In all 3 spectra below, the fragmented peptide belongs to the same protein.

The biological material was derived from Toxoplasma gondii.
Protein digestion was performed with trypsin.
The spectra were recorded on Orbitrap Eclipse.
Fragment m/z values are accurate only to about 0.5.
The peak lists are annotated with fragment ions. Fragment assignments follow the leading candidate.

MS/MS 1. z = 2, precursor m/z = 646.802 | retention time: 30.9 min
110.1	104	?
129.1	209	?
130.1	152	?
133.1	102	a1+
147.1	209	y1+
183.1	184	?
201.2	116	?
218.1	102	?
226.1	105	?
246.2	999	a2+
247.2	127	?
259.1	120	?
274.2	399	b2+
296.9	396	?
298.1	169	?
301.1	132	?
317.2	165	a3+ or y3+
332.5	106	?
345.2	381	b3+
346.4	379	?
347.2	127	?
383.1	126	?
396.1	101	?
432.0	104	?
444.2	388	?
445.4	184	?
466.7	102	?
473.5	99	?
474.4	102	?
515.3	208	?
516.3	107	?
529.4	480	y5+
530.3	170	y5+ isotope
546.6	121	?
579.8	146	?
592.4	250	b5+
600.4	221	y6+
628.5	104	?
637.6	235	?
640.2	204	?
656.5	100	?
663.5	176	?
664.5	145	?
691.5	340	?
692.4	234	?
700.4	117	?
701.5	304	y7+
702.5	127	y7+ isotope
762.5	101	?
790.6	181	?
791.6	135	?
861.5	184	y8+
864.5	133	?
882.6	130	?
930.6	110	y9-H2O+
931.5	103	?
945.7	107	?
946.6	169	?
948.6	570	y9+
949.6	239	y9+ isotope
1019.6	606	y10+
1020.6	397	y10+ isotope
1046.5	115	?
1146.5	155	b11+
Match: C(cam)LASC(cam)TAPDGLK [very high, 99%]

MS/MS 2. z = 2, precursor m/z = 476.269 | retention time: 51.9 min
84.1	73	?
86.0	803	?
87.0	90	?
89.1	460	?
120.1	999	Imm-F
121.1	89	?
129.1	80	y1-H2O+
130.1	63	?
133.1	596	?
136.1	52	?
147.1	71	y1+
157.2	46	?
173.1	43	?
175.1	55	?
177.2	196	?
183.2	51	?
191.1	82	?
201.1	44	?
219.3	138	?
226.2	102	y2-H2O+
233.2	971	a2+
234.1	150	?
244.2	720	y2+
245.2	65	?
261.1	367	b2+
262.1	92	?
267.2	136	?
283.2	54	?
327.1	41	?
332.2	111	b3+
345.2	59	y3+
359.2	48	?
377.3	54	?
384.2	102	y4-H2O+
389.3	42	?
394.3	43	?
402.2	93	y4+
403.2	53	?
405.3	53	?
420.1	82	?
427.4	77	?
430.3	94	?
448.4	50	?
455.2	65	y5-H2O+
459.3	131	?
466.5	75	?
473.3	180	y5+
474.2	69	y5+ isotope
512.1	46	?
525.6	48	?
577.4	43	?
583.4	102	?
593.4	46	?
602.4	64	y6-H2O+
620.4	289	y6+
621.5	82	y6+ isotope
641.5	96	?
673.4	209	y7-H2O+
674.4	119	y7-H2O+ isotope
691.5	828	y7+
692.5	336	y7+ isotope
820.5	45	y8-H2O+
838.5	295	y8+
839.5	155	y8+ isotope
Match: LFAFAGTPK [very high, 99%]

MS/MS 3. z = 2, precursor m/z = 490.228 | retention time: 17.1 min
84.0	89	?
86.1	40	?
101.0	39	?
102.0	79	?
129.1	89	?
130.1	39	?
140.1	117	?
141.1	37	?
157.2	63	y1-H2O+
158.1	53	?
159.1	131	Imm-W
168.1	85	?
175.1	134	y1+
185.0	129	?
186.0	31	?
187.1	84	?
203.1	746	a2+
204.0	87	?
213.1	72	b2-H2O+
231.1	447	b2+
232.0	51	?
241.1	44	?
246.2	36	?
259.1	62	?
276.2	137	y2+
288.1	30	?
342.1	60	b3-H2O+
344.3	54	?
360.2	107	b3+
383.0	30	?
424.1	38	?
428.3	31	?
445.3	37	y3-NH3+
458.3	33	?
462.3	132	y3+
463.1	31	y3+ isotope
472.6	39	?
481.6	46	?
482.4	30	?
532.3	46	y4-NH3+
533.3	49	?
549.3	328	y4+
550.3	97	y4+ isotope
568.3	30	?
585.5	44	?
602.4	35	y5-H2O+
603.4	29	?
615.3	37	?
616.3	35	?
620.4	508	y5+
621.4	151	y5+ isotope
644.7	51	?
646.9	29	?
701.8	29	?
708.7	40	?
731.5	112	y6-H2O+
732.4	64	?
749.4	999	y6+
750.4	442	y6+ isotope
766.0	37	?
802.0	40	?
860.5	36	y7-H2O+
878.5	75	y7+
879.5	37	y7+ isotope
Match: TEEASWTR [very high, 99%]

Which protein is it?
Uncharacterized protein (TGME49_295420, A0A125YIK6).

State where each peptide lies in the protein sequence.
TEEASWTR (371-378), CLASCTAPDGLK (677-688), LFAFAGTPK (697-705).

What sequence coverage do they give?
In residues: 29 of 735, or 4%.